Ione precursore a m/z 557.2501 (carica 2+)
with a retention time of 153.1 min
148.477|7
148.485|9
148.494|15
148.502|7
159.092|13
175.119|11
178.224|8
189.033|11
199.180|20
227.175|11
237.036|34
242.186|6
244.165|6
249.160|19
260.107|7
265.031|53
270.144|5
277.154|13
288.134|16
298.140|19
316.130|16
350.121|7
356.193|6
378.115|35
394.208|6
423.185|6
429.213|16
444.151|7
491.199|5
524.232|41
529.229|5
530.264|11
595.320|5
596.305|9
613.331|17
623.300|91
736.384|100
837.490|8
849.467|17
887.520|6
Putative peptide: DC(+45.99)IIVTC(+45.99)VR 99%
Mods: methylthio (MMTS) blocking on C2 and methylthio (MMTS) blocking on C7; Molecular formula: C44H80N12O13S4; Error: +0.5 ppm; Bond coverage: 6 of 8; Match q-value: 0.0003; Source protein: Probable helicase senataxin (Setx, A2AKX3); Precursor neutral mass: 1112.486 Da; Order not shown by the fragments: D1-C2, C7-V8
Assigned peaks:
736.384,y6
623.300,y5
265.031,b2
524.232,y4
378.115,b3
237.036,a2
199.180,int(II-28)
849.467,y7
175.119,y1
227.175,int(II)
350.121,a3
423.185,y3
491.199,b4

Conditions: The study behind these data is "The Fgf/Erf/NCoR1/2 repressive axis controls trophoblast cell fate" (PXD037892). Derived from Mus musculus. Recorded for this sample: strain: TSGFP trophoblast stem cell line; material: trophoblast stem cells; genotype: Tbl1x-3xFlag overexpression; treatment: PD0325901; dose: 3 µM; extract: anti-FLAG co-immunoprecipitation of nuclear extract, on-bead digest; method: Orbitrap Fusion Lumos. Enzymatic digestion was performed using trypsin. Fragmentation method: HCD.